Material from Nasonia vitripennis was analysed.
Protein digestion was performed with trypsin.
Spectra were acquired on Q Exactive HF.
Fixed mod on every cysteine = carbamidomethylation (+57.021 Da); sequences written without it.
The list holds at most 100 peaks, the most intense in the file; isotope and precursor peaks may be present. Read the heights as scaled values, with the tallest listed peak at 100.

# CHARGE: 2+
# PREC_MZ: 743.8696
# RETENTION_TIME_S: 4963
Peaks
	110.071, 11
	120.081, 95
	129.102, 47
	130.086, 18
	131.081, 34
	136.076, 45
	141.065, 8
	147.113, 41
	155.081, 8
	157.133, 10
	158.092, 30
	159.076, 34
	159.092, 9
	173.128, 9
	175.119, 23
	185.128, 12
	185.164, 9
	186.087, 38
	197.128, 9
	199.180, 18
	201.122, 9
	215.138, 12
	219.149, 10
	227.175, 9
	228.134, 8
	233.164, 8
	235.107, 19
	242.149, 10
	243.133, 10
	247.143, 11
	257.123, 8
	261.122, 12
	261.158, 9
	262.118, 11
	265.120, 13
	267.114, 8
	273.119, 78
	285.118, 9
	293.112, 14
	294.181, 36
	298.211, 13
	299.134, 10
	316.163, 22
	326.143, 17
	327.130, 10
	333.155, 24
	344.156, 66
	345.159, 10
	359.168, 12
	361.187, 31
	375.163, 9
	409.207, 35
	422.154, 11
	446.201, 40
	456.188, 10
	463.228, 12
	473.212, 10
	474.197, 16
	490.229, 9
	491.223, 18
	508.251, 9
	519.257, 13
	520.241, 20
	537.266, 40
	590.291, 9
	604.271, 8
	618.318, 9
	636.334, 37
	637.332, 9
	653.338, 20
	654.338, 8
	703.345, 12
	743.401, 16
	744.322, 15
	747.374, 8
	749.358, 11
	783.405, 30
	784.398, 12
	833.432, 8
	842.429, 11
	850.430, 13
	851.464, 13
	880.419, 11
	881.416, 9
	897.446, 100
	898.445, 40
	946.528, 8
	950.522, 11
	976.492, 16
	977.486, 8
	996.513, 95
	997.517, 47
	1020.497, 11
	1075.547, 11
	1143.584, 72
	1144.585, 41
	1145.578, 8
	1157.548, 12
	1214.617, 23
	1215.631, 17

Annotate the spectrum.
120.081 imm(F) | 129.102 y1-H2O | 130.086 y1-NH3 | 131.081 a2 | 141.065 b2-H2O | 147.113 y1 | 158.092 int AN-CO | 159.076 b2 | 186.087 int AN | 219.149 int FV-CO | 228.134 int VQ | 247.143 int FV | 257.123 int ANA | 262.118 int NF | 273.119 b3 | 294.181 y2 | 316.163 a4 | 326.143 b4-H2O | 327.130 b4-NH3 | 333.155 int NAF | 344.156 b4 | 345.159 b4 iso1 | 361.187 int FVN | 409.207 y3 | 463.228 a5 | 473.212 b5-H2O | 474.197 b5-NH3 | 490.229 int FVQD | 491.223 b5 | 508.251 int FVNF | 519.257 y4-H2O | 520.241 y4-NH3 | 537.266 y4 | 590.291 b6 | 618.318 y5-H2O | 636.334 y5 | 637.332 y5 iso1 | 783.405 y6 | 880.419 y7-NH3 | 881.416 y7-NH3 iso1 | 897.446 y7 | 898.445 y7 iso1 | 996.513 y8 | 997.517 y8 iso1 | 1143.584 y9 | 1144.585 y9 iso1 | 1145.578 y9 iso2 | 1214.617 y10

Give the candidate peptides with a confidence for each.
SANAFVNFVQDFK
How sure: 99%
Other possibilities: none found

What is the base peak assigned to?
Ion y7 is the peak at m/z 897.446: the last 7 residues (NFVQDFK), charge 1+.

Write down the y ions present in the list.
y1, y2, y3, y4, y5, y6, y7, y8, y9 and y10.

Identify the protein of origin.
HMG box domain-containing protein (A0A7M7HCP0), residues 116 to 128 (other genes whose proteins hold it: 1).

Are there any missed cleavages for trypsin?
Zero.